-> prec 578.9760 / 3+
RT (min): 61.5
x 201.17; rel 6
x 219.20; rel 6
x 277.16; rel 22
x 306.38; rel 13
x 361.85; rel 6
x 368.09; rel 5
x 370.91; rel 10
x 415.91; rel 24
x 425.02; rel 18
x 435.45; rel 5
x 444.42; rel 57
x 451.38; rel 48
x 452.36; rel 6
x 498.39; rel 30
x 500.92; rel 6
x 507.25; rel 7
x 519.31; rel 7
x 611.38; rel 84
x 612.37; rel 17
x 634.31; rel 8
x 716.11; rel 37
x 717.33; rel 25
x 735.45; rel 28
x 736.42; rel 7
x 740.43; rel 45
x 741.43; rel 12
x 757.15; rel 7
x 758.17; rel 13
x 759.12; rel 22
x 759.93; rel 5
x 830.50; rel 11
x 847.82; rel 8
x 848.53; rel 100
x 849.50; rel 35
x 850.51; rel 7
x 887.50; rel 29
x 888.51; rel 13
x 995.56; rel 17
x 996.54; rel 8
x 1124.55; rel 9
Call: [iTRAQ8plex]-DVDTIFEC[Carbamidomethyl]K[iTRAQ8plex]
Assignment confidence: 0.99
Molecular formula: C62[13C]14H123N17[15N]2O24S
Theoretical neutral mass: 1733.9119 Da
Intensity explained: 78%
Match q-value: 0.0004
Source protein: Zinc finger protein 800 (Zfp800, A0A0G2JY61)
Residues: 64-72
Order taken from the database: D1-V2, D3-T4
Ion assignments: 306.38: y2^2+; 368.09: b4^2+; 370.91: y3^2+; 415.91: b5-18^2+; 425.02: b5^2+; 435.45: y4-18^2+; 444.42: y4^2+; 451.38: y1; 452.36: y1 M+1; 498.39: b6^2+; 500.92: y5^2+; 519.31: b2; 611.38: y2; 612.37: y2 M+1; 735.45: b4; 736.42: b4 M+1; 740.43: y3; 741.43: y3 M+1; 830.50: b5-18; 848.53: b5; 849.50: b5 M+1; 887.50: y4; 888.51: y4 M+1; 995.56: b6; 996.54: b6 M+1; 1124.55: b7

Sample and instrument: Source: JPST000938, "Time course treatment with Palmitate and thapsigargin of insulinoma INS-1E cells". The sample derives from Rattus rattus. Experimental condition: material: INS-1E insulinoma cells; strain: INS-1E. Cleaved with trypsin. Setup: LTQ Orbitrap Velos, CID. Fragment masses are of low resolution, good to about 0.5 m/z.